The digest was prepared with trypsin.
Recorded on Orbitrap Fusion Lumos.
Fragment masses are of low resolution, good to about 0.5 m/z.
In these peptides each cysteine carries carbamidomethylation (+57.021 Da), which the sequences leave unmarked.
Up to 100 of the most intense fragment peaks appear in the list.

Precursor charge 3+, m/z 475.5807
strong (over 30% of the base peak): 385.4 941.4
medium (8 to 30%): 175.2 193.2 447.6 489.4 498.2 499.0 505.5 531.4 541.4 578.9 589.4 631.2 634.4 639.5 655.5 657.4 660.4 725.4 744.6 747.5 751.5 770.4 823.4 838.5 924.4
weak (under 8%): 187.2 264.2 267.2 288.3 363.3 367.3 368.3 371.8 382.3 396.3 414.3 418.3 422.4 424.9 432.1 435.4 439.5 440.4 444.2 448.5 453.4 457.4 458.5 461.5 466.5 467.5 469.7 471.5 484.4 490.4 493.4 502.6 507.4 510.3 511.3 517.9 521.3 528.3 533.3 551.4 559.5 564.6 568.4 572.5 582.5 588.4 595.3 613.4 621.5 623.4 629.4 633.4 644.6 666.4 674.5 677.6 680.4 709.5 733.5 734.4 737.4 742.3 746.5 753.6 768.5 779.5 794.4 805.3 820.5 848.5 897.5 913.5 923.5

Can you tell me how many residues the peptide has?
Number of residues: 12.

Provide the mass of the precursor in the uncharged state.
1423.720 Da, obtained as 3 × (m/z − 1.00728).

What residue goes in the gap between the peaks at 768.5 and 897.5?
A gap of 129.0 fits glutamate (E), residue mass 129.0.

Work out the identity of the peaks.
y1+ (175.2), y2+ (288.3), y3+ (385.4), y3++ (193.2), y4+ (484.4), y5+ (541.4), y6+ (655.5), y7+ (768.5), y8+ (897.5), y9++ (517.9), y11++ (639.5), b4+ (528.3), b5+ (657.4), b6+ (770.4), b8+ (941.4), y7-NH3+ (751.5), b4-H2O+ (510.3), b8-NH3+ (924.4)

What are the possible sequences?
FNEHELNGVPLR
Est. probability: 0.99

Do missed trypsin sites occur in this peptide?
No site was missed.

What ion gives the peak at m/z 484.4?
m/z 484.4 represents y4+, namely the last 4 residues (VPLR), charge 1+.

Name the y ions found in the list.
y1, y2, y3, y4, y5, y6, y7, y8, y9 and y11.